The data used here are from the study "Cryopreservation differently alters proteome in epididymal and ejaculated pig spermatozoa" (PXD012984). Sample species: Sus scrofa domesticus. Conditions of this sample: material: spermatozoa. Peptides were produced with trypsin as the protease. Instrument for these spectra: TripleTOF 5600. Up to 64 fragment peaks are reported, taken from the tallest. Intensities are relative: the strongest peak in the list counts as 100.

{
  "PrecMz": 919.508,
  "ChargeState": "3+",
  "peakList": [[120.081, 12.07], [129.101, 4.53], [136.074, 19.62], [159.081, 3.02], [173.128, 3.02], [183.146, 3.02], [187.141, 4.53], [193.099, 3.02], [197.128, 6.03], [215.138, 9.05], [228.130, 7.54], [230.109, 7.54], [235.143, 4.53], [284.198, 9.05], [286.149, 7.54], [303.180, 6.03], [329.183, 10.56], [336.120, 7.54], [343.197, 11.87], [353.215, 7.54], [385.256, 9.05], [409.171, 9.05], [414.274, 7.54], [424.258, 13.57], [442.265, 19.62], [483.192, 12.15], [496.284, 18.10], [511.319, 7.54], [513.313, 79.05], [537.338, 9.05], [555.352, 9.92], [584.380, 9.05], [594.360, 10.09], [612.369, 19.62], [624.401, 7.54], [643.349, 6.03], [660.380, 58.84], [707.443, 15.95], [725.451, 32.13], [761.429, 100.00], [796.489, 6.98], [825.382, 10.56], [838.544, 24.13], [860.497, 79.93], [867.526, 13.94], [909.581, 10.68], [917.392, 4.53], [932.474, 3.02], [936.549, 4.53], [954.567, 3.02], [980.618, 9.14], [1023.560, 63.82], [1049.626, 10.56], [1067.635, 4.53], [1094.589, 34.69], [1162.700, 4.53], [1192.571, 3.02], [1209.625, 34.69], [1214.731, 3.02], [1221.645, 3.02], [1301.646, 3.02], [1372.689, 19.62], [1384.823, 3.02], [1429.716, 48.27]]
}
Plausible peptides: {"ITAGVLGLIAASLFGYDAYVTFPLRQ": "very high"}
PTMs: none
Monoisotopic mass: 2755.4949 Da
Bonds covered: 20 of 25
From protein: Proteolipid protein 2 (A0A8D1NYW4)
Protein positions: 112-137
Stretches of unproven order: I1-T2, A3-G4, L13-F14, P23-L24, R25-Q26
Explained peaks: 303.18 y2 +RQ, 513.31 y4 +PL, 660.38 y5 +F, 761.43 y6 +T, 860.50 y7 +V, 1023.56 y8 +Y, 1094.59 y9 +A, 1209.63 y10 +D, 1372.69 y11 +Y, 1429.72 y12 +G, 215.14 b2 +IT, 343.20 b4 +AG, 442.27 b5 +V, 555.35 b6 +L, 612.37 b7 +G, 725.45 b8 +L, 838.54 b9 +I, 909.58 b10 +A, 980.62 b11 +A, 1067.64 b12 +S, 1384.82 b15 +LFG, 286.15 y2-NH3, 496.28 y4-NH3, 643.35 y5-NH3, 197.13 b2-H2O, 424.26 b5-H2O, 537.34 b6-H2O, 594.36 b7-H2O, 707.44 b8-H2O, 1049.63 b12-H2O, 1162.70 b13-H2O, 187.14 a2, 414.27 a5, 584.38 a7, 284.20 LGL internal, 329.18 TAGV internal, 336.12 GYD internal, 120.08 imm(F), 136.07 imm(Y)